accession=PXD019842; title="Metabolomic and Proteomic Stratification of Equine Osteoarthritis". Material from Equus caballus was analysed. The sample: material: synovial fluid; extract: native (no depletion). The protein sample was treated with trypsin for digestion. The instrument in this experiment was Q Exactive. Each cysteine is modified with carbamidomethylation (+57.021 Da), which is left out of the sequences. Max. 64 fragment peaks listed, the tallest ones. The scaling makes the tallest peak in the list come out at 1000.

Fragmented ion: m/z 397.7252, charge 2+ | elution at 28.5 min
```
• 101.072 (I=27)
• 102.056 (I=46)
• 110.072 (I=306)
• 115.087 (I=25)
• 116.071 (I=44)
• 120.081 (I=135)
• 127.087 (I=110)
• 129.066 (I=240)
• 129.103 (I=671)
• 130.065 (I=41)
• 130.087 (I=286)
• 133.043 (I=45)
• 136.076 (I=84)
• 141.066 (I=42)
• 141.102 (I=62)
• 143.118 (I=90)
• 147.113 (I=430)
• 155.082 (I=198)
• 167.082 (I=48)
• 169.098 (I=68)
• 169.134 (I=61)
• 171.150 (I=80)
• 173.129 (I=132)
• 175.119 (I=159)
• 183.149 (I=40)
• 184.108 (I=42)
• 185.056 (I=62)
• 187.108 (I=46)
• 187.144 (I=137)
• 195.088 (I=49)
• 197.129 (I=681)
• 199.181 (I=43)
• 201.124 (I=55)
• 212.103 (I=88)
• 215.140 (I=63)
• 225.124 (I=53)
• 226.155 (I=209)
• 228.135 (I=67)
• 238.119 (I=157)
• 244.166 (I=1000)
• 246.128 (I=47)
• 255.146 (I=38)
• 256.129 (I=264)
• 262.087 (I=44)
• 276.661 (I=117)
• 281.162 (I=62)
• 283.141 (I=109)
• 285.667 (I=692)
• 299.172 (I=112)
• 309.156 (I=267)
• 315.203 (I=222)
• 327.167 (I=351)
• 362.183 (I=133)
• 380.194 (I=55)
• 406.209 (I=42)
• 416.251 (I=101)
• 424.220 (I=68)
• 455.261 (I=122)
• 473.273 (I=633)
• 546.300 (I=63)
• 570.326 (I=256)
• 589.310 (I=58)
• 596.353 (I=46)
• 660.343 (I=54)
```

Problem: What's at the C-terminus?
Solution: Residue: lysine (K).

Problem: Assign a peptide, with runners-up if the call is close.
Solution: (pyro)-QIPGTAPK (99%)

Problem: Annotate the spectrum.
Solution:
244.166 y2+
285.667 y6++
197.129 a2+
129.103 y1-H2O+
473.273 y5+
147.113 y1+
327.167 int PGTA
130.087 y1-NH3+
256.129 int PGT
570.326 y6+
315.203 y3+
226.155 y2-H2O+
155.082 int PG
238.119 int PGT-H2O
455.261 y5-H2O+
276.661 y6-H2O++
127.087 int PG-CO
416.251 y4+
169.098 int AP
424.220 int PGTAP
228.135 y5-H2O++
141.102 int AP-CO
225.124 b2+
101.072 imm(Q)